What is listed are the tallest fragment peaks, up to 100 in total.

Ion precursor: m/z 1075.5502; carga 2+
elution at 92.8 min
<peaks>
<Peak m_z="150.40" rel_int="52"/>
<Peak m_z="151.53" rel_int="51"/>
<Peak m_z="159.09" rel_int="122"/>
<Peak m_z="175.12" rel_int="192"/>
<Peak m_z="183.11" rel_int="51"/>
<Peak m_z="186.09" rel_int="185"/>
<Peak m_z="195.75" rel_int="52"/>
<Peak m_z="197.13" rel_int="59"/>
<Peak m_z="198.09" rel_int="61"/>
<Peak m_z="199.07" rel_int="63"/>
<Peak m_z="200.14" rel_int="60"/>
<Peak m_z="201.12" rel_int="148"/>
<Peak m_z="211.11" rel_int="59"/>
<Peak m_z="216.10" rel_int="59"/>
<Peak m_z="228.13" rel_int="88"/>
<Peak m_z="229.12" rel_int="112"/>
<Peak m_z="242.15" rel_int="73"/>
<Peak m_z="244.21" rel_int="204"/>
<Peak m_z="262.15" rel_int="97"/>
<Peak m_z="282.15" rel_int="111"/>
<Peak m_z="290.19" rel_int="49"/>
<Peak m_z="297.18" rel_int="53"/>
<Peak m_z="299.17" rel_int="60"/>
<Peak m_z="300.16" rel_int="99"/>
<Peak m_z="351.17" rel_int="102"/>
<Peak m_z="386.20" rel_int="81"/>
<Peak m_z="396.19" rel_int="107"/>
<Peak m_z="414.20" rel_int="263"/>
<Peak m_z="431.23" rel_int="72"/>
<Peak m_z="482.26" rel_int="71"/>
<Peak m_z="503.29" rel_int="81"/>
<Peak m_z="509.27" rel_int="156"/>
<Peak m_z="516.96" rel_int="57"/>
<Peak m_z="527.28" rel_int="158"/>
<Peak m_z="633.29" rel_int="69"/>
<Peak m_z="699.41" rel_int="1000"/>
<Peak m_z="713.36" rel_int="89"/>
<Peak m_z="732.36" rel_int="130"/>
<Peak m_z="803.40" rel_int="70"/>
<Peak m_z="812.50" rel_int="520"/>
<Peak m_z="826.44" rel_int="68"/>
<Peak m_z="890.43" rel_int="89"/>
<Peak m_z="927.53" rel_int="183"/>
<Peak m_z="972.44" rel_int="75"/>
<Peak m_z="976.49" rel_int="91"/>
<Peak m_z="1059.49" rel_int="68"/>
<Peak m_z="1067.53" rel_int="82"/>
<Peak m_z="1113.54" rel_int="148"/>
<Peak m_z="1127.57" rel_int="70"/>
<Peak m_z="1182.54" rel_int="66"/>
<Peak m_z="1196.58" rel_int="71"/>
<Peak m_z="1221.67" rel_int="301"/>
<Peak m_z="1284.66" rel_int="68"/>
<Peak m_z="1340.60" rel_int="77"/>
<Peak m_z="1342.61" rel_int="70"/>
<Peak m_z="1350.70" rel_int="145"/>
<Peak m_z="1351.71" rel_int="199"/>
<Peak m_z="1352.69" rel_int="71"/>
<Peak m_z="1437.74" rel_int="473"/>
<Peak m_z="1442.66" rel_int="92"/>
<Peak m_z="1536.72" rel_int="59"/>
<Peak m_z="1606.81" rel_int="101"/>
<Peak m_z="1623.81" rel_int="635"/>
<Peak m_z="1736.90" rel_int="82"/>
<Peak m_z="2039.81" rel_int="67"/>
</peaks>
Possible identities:
1. EVANIWSEFFDIPVGALSR (almost certain)
Precursor error: +0.7 ppm | Intensity explained: 69% | Backbone bonds with an ion: 13 of 18 | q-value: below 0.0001 | Protein match: Acyl-coA synthetase, putative (EHI_131880, C4M5D7) | Protein's organism: Entamoeba histolytica | Residues whose order the peaks leave open: E1-V2, P13-V14, G15-L17
What each peak is: imm W 159.09, y1 175.12, internal-AN 186.09, internal-PV 197.13, internal-NI-CO 200.14, a2 201.12, b2-H2O 211.11, internal-NI 228.13, b2 229.12, internal-GAL 242.15, y2 262.15, b3-H2O 282.15, internal-ANI 299.17, b3 300.16, a4 386.20, b4-H2O 396.19, b4 414.20, y5 503.29, b5-H2O 509.27, b5 527.28, y7 699.41, b6 713.36, y8 812.50, y9 927.53, y11 1221.67, y12 1350.70, y12 isotope 1351.71, y13 1437.74, y14 1623.81, y15 1736.90

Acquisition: The sample was prepared from Entamoeba histolytica HM-1:IMSS. For digestion, trypsin was used. The mass spectrometer used for acquisition was Orbitrap Fusion Lumos.